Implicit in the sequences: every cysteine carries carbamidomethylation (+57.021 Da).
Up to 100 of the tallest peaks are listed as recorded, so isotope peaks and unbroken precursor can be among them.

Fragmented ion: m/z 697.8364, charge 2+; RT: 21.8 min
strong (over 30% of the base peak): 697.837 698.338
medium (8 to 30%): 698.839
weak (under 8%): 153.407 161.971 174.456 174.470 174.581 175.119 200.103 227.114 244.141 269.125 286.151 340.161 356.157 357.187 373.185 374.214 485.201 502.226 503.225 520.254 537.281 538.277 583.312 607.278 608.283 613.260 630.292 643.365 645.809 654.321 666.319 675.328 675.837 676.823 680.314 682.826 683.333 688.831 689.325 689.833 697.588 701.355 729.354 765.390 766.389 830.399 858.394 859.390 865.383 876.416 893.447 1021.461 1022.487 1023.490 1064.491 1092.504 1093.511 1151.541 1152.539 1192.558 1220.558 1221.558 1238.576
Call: SREEQVEYAQR [99%]
Modifications: none
Chemical formula: C57H91N19O22
Calculated monoisotopic mass: 1393.6586 Da
Precursor mass error: -0.3 ppm
Matched intensity: 95%
Species: Aquifex aeolicus
Measured neutral mass: 1393.658 Da
Explained peaks:
  175.119 y1
  200.103 int. AQ
  227.114 b2-NH3
  244.141 b2
  286.151 y2-NH3
  356.157 b3-NH3
  357.187 y3-NH3
  373.185 b3
  374.214 y3
  485.201 b4-NH3
  502.226 b4
  503.225 b4+i
  520.254 y4-NH3
  537.281 y4
  613.260 b5-NH3
  630.292 b5
  645.809 y10-NH3^2
  654.321 y10^2
  666.319 y5
  688.831 parent-H2O^2
  689.325 parent-NH3^2
  697.837 parent^2
  698.338 parent^2+i
  698.839 parent^2+2i
  701.355 a6
  729.354 b6
  765.390 y6
  766.389 y6+i
  830.399 a7
  858.394 b7
  859.390 b7+i
  876.416 y7-NH3
  893.447 y7
  1021.461 b8
  1022.487 y8
  1023.490 y8+i
  1092.504 b9
  1093.511 b9+i
  1151.541 y9
  1152.539 y9+i
  1192.558 a10
  1220.558 b10
  1221.558 b10+i

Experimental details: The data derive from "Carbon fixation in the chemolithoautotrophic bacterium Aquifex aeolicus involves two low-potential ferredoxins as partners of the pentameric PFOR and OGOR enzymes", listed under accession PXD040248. Organism of origin: Aquifex aeolicus. Recorded for this sample: strain: VF5; material: cells; medium: SME mineral medium with H2/CO2 and thiosulfate; time: late exponential phase; extract: soluble fraction. The protein sample was treated with trypsin for digestion. Setup: Q Exactive, HCD.